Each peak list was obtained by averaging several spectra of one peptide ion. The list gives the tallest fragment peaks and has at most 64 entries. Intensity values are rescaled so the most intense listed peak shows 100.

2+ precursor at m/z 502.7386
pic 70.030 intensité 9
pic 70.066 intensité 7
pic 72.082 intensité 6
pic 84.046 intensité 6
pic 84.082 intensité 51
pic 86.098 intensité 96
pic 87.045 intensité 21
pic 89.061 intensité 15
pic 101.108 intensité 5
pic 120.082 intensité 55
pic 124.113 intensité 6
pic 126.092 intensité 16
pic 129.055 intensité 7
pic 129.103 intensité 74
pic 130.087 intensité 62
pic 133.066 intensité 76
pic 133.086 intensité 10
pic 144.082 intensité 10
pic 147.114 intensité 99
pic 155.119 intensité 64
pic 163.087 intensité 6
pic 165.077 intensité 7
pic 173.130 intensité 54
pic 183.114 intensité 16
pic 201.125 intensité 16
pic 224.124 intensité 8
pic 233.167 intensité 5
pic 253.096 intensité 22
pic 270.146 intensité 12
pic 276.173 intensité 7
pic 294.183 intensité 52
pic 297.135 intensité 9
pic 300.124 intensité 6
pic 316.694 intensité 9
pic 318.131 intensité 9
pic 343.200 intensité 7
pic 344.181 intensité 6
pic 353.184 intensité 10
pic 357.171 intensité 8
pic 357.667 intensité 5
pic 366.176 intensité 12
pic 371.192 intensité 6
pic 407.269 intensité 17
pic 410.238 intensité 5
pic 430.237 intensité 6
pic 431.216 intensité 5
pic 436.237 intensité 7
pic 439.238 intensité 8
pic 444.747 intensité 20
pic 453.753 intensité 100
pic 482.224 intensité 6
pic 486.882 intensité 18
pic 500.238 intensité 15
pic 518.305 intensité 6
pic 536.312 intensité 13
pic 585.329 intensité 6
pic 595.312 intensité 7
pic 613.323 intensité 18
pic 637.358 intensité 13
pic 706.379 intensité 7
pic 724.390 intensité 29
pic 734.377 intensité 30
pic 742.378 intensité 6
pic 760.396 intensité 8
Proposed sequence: S(ph)LSTEIFK
Est. probability: 0.45
Close rivals: S(ph)LSTELFK (0.45)
Assigned peaks (first sequence):
pic 70.030 intensité 9 = ?
pic 70.066 intensité 7 = ?
pic 72.082 intensité 6 = ?
pic 84.046 intensité 6 = immonium E-H2O
pic 84.082 intensité 51 = immonium K-NH3
pic 86.098 intensité 96 = immonium L/I
pic 87.045 intensité 21 = ?
pic 89.061 intensité 15 = ?
pic 101.108 intensité 5 = immonium K
pic 120.082 intensité 55 = immonium F
pic 124.113 intensité 6 = ?
pic 126.092 intensité 16 = ?
pic 129.055 intensité 7 = ?
pic 129.103 intensité 74 = y1-H2O
pic 130.087 intensité 62 = y1-NH3
pic 133.066 intensité 76 = ?
pic 133.086 intensité 10 = ?
pic 144.082 intensité 10 = ?
pic 147.114 intensité 99 = y1
pic 155.119 intensité 64 = ?
pic 163.087 intensité 6 = ?
pic 165.077 intensité 7 = ?
pic 173.130 intensité 54 = LS-CO internal
pic 183.114 intensité 16 = b2-H3PO4
pic 201.125 intensité 16 = LS internal
pic 224.124 intensité 8 = ?
pic 233.167 intensité 5 = ?
pic 253.096 intensité 22 = a2
pic 270.146 intensité 12 = b3-H3PO4
pic 276.173 intensité 7 = y2-H2O
pic 294.183 intensité 52 = y2
pic 297.135 intensité 9 = ?
pic 300.124 intensité 6 = STE-H2O internal
pic 316.694 intensité 9 = ?
pic 318.131 intensité 9 = STE internal
pic 343.200 intensité 7 = ?
pic 344.181 intensité 6 = TEI internal
pic 353.184 intensité 10 = ?
pic 357.171 intensité 8 = ?
pic 357.667 intensité 5 = ?
pic 366.176 intensité 12 = ?
pic 371.192 intensité 6 = b4-H3PO4
pic 407.269 intensité 17 = y3
pic 410.238 intensité 5 = y7-H2O++
pic 430.237 intensité 6 = ?
pic 431.216 intensité 5 = LSTE internal
pic 436.237 intensité 7 = ?
pic 439.238 intensité 8 = ?
pic 444.747 intensité 20 = ?
pic 453.753 intensité 100 = parent-H3PO4++
pic 482.224 intensité 6 = ?
pic 486.882 intensité 18 = ?
pic 500.238 intensité 15 = b5-H3PO4
pic 518.305 intensité 6 = y4-H2O
pic 536.312 intensité 13 = y4
pic 585.329 intensité 6 = ?
pic 595.312 intensité 7 = ?
pic 613.323 intensité 18 = b6-H3PO4
pic 637.358 intensité 13 = y5
pic 706.379 intensité 7 = y6-H2O
pic 724.390 intensité 29 = y6
pic 734.377 intensité 30 = ?
pic 742.378 intensité 6 = ?
pic 760.396 intensité 8 = b7-H3PO4

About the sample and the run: Sample: Mus musculus. Ion dissociation was performed by HCD.